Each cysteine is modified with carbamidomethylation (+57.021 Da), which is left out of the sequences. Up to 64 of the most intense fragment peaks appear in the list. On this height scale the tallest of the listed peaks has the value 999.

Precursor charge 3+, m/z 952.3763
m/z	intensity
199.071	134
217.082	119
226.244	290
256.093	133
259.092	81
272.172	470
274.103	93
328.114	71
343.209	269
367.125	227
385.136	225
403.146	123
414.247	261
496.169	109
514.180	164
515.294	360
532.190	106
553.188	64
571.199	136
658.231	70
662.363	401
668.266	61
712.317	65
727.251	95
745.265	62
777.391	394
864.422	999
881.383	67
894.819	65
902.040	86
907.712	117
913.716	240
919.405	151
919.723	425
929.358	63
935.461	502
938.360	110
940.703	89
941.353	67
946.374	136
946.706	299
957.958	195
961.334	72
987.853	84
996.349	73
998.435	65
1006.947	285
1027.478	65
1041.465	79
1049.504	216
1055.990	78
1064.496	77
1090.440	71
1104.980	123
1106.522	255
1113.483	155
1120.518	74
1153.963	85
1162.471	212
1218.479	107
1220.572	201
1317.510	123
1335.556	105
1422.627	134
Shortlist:
  EGSEEGSS[+79.9663]PRAS[+79.9663]VSDNGNASDFTAAPR (confidence 98%)
Modifications: phosphorylation on S8 and phosphorylation on S12
Formula: C107H169N35O53P2
Error: -0.3 ppm
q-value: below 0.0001
Precursor neutral mass: 2854.107 Da
Order taken from the database: E1-S3, G6-S7, P9-V13, S14-D15, P26-R27
Peaks accounted for:
199.071	134	internal-SE-H2O
217.082	119	internal-SE
226.244	290	?
256.093	133	b3-H2O
259.092	81	internal-EE
272.172	470	y2
274.103	93	b3
328.114	71	?
343.209	269	y3
367.125	227	?
385.136	225	b4-H2O
403.146	123	b4
414.247	261	y4
496.169	109	?
514.180	164	b5-H2O
515.294	360	y5
532.190	106	b5
553.188	64	?
571.199	136	b6-H2O
658.231	70	b7-H2O
662.363	401	y6
668.266	61	b13-H3PO4++
712.317	65	?
727.251	95	?
745.265	62	b8-H3PO4
777.391	394	y7
864.422	999	y8
881.383	67	?
894.819	65	b17-H2O++
902.040	86	?
907.712	117	?
913.716	240	?
919.405	151	?
919.723	425	prec-H3PO4+++
929.358	63	?
935.461	502	y9
938.360	110	?
940.703	89	?
941.353	67	?
946.374	136	prec-H2O+++
946.706	299	prec-NH3+++
957.958	195	y19-H3PO4++
961.334	72	?
987.853	84	?
996.349	73	b19++
998.435	65	?
1006.947	285	y19++
1027.478	65	?
1041.465	79	y20-H3PO4++
1049.504	216	y10
1055.990	78	?
1064.496	77	?
1090.440	71	y20++
1104.980	123	?
1106.522	255	y11
1113.483	155	y22-H3PO4++
1120.518	74	?
1153.963	85	y22-NH3++
1162.471	212	y22++
1218.479	107	y23-NH3++
1220.572	201	y12
1317.510	123	?
1335.556	105	?
1422.627	134	y14

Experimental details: The sample analysed here came from Arabidopsis thaliana. Conditions of this sample: strain: Col-0; genotype: wild type; material: shoot; treatment: abscisic acid (ABA); dose: 50 µM; time: 90 min; extract: phosphopeptide enrichment (HAMMOC). The peptides result from digestion with trypsin. The mass spectrometer used was Q Exactive, with HCD as the fragmentation method.